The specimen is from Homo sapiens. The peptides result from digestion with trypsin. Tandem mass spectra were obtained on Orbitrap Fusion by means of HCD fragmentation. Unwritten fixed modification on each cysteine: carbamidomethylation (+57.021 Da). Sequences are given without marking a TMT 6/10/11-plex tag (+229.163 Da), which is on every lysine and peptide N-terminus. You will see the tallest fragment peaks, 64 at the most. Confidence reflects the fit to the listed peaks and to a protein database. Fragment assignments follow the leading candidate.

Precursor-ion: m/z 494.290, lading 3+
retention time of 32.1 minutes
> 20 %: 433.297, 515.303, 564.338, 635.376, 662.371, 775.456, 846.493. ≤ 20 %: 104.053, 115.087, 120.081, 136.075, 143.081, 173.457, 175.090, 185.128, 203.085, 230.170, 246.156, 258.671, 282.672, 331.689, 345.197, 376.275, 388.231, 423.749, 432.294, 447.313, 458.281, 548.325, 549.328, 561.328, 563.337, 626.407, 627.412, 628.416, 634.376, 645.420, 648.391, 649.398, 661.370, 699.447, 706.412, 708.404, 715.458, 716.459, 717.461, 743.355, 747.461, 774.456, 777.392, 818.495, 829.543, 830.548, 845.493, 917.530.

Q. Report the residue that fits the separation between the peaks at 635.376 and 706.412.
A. A gap of 71.036 fits alanine (A), residue mass 71.037.

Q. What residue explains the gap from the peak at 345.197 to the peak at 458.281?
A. They sit 113.084 apart, and that matches leucine or isoleucine (L/I) (residue mass 113.084).

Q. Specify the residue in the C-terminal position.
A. Lysine (K).

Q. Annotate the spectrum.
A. 376.275 = y(1) +K | 433.297 = y(2) +G | 564.338 = y(3) +M | 282.672 = y(3) 2+ | 635.376 = y(4) +A | 706.412 = y(5) +A | 345.197 = b(1) +D | 458.281 = b(2) +L | 515.303 = b(3) +G | 662.371 = b(4) +F | 775.456 = b(5) +I | 846.493 = b(6) +A | 917.530 = b(7) +A | 634.376 = a(4) | 747.461 = a(5) | 818.495 = a(6) | 115.087 = AA-CO internal | 143.081 = AA internal | 175.090 = AM-CO internal | 185.128 = IA internal | 203.085 = AM internal | 104.053 = imm(M) | 120.081 = imm(F) | 230.170 = cleaved tag

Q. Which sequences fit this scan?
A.
1. DLGFIAAMGK (0.99)

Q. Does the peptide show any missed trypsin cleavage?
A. It has none.

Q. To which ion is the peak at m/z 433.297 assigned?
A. The signal at m/z 433.297 corresponds to y(2), namely the last 2 residues (GK), charge 1+.

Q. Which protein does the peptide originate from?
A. Dynein axonemal heavy chain 10 (DNAH10, Q8IVF4), residues 2564 to 2573.

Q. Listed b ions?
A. b1, b2, b3, b4, b5, b6 and b7.